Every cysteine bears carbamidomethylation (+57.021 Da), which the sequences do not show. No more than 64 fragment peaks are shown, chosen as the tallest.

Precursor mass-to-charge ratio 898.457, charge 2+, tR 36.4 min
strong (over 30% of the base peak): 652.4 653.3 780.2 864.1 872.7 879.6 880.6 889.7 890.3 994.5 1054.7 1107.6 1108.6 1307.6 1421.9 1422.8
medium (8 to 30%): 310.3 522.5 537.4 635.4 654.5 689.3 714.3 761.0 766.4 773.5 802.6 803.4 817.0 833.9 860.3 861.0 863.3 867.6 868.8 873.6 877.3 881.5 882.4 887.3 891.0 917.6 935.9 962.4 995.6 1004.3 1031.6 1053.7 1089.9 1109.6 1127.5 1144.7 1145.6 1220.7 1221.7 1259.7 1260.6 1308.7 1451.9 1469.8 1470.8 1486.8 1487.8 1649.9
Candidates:
#1 SSTVNSILDNIDNLYK (confidence 99%)
Mods: none | Theoretical neutral mass: 1794.9000 Da | Share of listed intensity explained: 50% | Cleavages seen: 12 of 15 | Residues whose order the peaks leave open: S1-T3, N13-L14
Labelled peaks: 310.3 y2, 537.4 y4, 652.4 y5, 879.6 y7, 994.5 y8, 1107.6 y9, 1220.7 y10, 1307.6 y11, 1421.9 y12, 761.0 y13++, 689.3 b7, 802.6 b8, 917.6 b9, 1031.6 b10, 1144.7 b11, 1259.7 b12, 1486.8 b14, 1649.9 b15, 635.4 y5-NH3, 1469.8 b14-NH3, 889.7 p-H2O++, 995.6 y8 M+1, 1108.6 y9 M+1, 1145.6 b11 M+1, 1221.7 y10 M+1, 1308.7 y11 M+1, 1470.8 b14-NH3 M+1, 1487.8 b14 M+1

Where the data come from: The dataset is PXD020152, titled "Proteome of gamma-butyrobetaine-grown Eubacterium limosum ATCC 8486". organism=Eubacterium limosum. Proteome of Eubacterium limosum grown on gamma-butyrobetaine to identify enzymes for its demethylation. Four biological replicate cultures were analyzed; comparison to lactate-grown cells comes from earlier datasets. Experimental condition: strain: ATCC 8486; genome: CP019962.1; material: cells; treatment: gamma-butyrobetaine as growth substrate; dose: 50 mM; medium: defined anaerobic low salt medium. Cleavage enzyme: trypsin. The experiment used Orbitrap Fusion as its mass spectrometer. Expect fragment mass errors of up to 0.5 m/z.